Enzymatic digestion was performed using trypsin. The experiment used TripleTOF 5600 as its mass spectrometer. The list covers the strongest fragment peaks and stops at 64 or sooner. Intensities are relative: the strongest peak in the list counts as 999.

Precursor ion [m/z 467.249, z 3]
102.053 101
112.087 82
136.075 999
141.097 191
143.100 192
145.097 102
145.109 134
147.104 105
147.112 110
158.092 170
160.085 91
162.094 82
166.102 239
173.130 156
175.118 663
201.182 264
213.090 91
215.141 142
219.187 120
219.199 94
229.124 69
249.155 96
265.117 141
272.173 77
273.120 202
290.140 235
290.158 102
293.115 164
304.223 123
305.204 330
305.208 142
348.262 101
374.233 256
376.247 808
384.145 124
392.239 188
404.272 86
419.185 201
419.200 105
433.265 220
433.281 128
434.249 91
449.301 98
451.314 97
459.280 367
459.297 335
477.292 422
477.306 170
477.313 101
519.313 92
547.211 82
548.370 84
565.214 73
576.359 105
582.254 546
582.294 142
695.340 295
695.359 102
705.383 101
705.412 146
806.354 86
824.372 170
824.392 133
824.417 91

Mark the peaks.
175.118 = y1 +R; 290.140 = y2 +D; 419.185 = y3 +E; 582.254 = y4 +Y; 695.340 = y5 +L; 824.372 = y6 +E; 376.247 = b1 +[+304.2054]-A; 477.292 = b2 +T; 576.359 = b3 +V; 705.412 = b4 +E; 158.092 = y1-NH3; 273.120 = y2-NH3; 565.214 = y4-NH3; 806.354 = y6-H2O; 459.280 = b2-H2O; 348.262 = a1; 449.301 = a2; 548.370 = a3; 102.053 = Imm-E; 112.087 = Imm-R-NH3; 136.075 = Imm-Y; 305.208 = cleaved tag

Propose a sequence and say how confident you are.
[+304.2054]-ATVELYEDR (firm)

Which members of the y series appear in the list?
y1, y2, y3, y4, y5 and y6.

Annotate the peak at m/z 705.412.
That's b4 at m/z 705.412, in other words the first 4 residues (ATVE), charge 1+.

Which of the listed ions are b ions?
b1, b2, b3 and b4.

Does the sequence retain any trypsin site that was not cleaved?
Zero missed sites.